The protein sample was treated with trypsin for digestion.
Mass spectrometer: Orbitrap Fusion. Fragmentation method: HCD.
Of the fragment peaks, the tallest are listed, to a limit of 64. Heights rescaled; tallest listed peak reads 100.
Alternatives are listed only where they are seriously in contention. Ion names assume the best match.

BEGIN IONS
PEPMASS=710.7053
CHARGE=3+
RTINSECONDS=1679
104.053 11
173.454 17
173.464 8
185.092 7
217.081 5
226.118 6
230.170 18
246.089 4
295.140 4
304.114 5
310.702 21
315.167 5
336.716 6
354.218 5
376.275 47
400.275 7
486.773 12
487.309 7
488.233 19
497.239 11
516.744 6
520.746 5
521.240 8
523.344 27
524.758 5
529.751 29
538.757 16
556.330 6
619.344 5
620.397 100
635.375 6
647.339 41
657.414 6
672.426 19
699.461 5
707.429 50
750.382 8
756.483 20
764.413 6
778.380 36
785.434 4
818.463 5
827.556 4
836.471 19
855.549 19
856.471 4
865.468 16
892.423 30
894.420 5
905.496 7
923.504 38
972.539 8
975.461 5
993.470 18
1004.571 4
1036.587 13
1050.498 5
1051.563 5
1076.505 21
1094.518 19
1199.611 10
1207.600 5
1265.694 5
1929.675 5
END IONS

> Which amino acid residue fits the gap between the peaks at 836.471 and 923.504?
For a gap of 87.033, the match is serine (S), with residue mass 87.032.

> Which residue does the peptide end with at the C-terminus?
Lysine (K)

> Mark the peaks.
376.275,y1 +K[TMT6plex]
523.344,y2 +F
620.397,y3 +P
310.702,y3++
707.429,y4 +S
354.218,y4++
836.471,y5 +E
923.504,y6 +S
1036.587,y7 +L
400.275,b2 +[TMT6plex]-GI
487.309,b3 +S
647.339,b4 +C[Carbamidomethyl]
778.380,b5 +M
892.423,b6 +N
993.470,b7 +T
1094.518,b8 +T
1207.600,b9 +L
818.463,y5-H2O
905.496,y6-H2O
975.461,b7-H2O
1076.505,b8-H2O
619.344,a4
750.382,a5
185.092,SP internal
217.081,SE internal
246.089,MN internal
304.114,SES internal
104.053,imm M
230.170,cleaved tag

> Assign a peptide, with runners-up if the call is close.
1. [TMT6plex]-GISC[Carbamidomethyl]MNTTLSESPFK[TMT6plex] | near certain
Looks chimeric with: [TMT6plex]-AITIAGVPQSVTEC[Carbamidomethyl]VK[TMT6plex] [z=3] - y3 635.375, b5 699.461, b6 756.483, y4 764.413, b7 855.549, y5 865.468, y7 1051.563